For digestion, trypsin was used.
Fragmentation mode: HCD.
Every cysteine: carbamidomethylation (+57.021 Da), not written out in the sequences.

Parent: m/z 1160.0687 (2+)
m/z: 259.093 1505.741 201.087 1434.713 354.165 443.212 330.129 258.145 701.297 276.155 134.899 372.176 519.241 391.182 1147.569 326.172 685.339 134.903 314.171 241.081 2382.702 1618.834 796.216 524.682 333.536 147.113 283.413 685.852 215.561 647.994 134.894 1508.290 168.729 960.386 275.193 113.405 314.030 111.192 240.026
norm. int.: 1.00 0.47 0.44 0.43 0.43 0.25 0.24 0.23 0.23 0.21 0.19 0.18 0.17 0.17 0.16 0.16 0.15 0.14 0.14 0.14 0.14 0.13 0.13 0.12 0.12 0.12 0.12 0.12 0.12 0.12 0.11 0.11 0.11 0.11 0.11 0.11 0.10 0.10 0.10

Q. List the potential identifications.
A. EELAEELASSLSGRNTLQDEK (confident, 99%)

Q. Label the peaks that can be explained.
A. 259.093 = b2 | 1505.741 = y14 | 201.087 = internal-AE | 1434.713 = y13 | 354.165 = b3-H2O | 443.212 = b4 | 330.129 = internal-AEE | 258.145 = y2-H2O | 701.297 = b6 | 276.155 = y2 | 372.176 = b3 | 519.241 = y4 | 391.182 = y3 | 1147.569 = y10 | 314.171 = internal-ELA | 241.081 = b2-H2O | 1618.834 = y15 | 147.113 = y1

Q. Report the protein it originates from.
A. Myosin-11 (Myh11, O08638), residues 1711 to 1731.

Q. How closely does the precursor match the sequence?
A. The calculated m/z comes out at 1160.0692, for an error of -0.4 ppm.